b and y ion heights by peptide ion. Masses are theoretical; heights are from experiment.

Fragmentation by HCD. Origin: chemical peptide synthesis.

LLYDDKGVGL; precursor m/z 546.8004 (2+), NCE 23
132.102 2 y1+
189.123 8 y2+
227.175 50 b2+
345.213 1 y4+
390.239 3 b3+
433.716 12 y8++
473.308 1 y5+
490.258 6 y9++
505.266 1 b4+
588.335 5 y6+
703.362 16 y7+
866.425 100 y8+
904.477 7 b8+
961.499 2 b9+
979.509 8 y9+

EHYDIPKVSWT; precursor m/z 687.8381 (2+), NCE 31
120.066 7 y1+
267.109 100 b2+
306.145 11 y2+
393.177 2 y3+
430.172 29 b3+
491.753 2 b8++
545.199 37 b4+
620.340 3 y5+
623.317 9 y10++
658.283 45 b5+
717.393 67 y6+
755.336 3 b6+
830.477 11 y7+
883.431 2 b7+
945.504 10 y8+
982.499 6 b8+
1069.531 7 b9+
1108.567 19 y9+

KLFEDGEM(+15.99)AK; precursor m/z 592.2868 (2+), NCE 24
147.113 10 y1+
218.150 4 y2+
242.186 22 b2+
365.185 4 y3+
389.255 9 b3+
471.697 5 y8++
483.715 3 b8++
518.297 17 b4+
528.239 5 y9++
551.249 52 y5+
633.324 38 b5+
666.276 41 y6+
795.319 31 y7+
819.388 8 b7+
942.387 100 y8+
966.424 7 b8+
1037.461 14 b9+
1055.471 67 y9+

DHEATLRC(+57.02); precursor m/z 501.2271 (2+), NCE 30
179.048 6 y1+
253.093 100 b2+
335.150 4 y2+
382.136 33 b3+
412.206 11 b7++
443.714 44 y7++
448.234 7 y3+
453.173 6 b4+
549.281 21 y4+
554.221 2 b5+
620.318 62 y5+
749.361 93 y6+
823.406 2 b7+

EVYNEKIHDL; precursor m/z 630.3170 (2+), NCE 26
229.118 47 b2+
247.129 18 y2+
384.188 32 y3+
392.182 5 b3+
434.730 8 y7++
497.272 8 y4+
507.256 29 b8++
516.261 100 y8++
564.770 68 b9++
565.796 21 y9++
625.367 21 y5+
635.267 8 b5+
754.409 16 y6+
763.362 3 b6+
868.452 39 y7+
876.446 13 b7+
1013.505 18 b8+
1031.516 84 y8+

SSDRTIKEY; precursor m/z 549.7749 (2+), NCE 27
175.071 3 b2+
182.081 16 y1+
311.124 12 y2+
394.717 7 b7++
405.229 6 y6++
439.219 11 y3+
446.199 3 b4+
459.238 100 b8++
547.247 5 b5+
660.331 41 b6+
788.426 73 b7+
917.469 8 b8+

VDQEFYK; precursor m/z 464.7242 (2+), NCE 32
147.113 30 y1+
215.103 29 b2+
310.176 49 y2+
343.161 5 b3+
457.245 37 y3+
472.204 2 b4+
586.287 22 y4+
714.346 34 y5+
829.373 100 y6+